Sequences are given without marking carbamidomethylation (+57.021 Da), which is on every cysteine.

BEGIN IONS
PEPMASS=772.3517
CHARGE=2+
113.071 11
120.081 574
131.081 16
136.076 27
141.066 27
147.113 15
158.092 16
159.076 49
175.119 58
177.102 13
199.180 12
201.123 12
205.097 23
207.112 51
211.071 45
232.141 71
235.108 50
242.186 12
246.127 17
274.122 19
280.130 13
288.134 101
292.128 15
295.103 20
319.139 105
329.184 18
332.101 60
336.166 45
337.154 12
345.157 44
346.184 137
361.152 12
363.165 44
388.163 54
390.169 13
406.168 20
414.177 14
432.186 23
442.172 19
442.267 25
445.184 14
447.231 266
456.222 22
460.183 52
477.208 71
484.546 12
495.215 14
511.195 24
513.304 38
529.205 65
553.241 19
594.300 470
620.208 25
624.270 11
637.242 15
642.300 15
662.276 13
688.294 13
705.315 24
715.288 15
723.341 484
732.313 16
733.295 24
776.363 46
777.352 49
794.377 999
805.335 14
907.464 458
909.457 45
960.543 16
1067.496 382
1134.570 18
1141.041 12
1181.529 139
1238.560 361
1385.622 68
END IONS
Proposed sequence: ASFGNCLAEFTNGR
P(correct): 0.99
Mods: only the fixed ones
Chemical formula: C65H98N20O22S
Theoretical neutral mass: 1542.6885 Da
Bonds covered: 12 of 13
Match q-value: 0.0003
From protein: Actin-related protein 2/3 complex subunit (NEMVEDRAFT_v1g236117, A7SZA7)
Residues: 193-206
Peaks accounted for: imm. F = 120.081 | a2 = 131.081 | b2-H2O = 141.066 | y1-NH3 = 158.092 | b2 = 159.076 | y1 = 175.119 | FG-CO internal = 177.102 | FG internal = 205.097 | SF-CO internal = 207.112 | y2 = 232.141 | SF internal = 235.108 | CL-CO internal = 246.127 | CL internal = 274.122 | b3-H2O = 288.134 | SFG internal = 292.128 | FGN internal = 319.139 | GNC internal = 332.101 | b4-H2O = 345.157 | y3 = 346.184 | b4 = 363.165 | NCL internal = 388.163 | GNCL internal = 445.184 | y4 = 447.231 | b5-NH3 = 460.183 | b5 = 477.208 | y5 = 594.300 | b6-NH3 = 620.208 | b6 = 637.242 | y6 = 723.341 | b7-H2O = 732.313 | b7-NH3 = 733.295 | y7-H2O = 776.363 | y7-NH3 = 777.352 | y7 = 794.377 | y8 = 907.464 | y9 = 1067.496 | y10 = 1181.529 | y11 = 1238.560 | y12 = 1385.622

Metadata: Organism(s): Nematostella vectensis. The proteins had been digested by trypsin. Measured on Q Exactive. Peaks come from MaxQuant's processed lists, in which most multiply charged fragments are given as 1+.